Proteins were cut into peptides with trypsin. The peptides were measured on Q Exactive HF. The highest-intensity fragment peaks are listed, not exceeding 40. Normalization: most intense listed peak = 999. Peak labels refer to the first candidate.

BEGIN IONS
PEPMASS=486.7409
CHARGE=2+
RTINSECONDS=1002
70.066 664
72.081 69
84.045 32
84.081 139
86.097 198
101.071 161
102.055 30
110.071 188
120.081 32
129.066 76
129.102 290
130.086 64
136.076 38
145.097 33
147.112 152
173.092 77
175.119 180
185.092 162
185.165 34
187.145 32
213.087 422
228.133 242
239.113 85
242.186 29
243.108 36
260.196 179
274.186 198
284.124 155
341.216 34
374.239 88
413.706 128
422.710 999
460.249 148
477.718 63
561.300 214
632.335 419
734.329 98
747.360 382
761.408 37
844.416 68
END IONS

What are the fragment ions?
175.12 y1+, 274.19 y2+, 460.25 y4+, 561.30 y5+, 632.34 y6+, 747.36 y7+, 844.42 y8+, 422.71 y8++, 129.07 b2+, 413.71 y8-H2O++, 101.07 a2+, 145.10 internal AT-CO, 173.09 internal AT, 185.09 internal PD-CO, 213.09 internal PD, 284.12 internal APD, 70.07 P immonium, 72.08 V immonium, 84.05 E-H2O immonium, 102.06 E immonium

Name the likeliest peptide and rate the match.
GAPDATGEVR
Chance of being right: 99%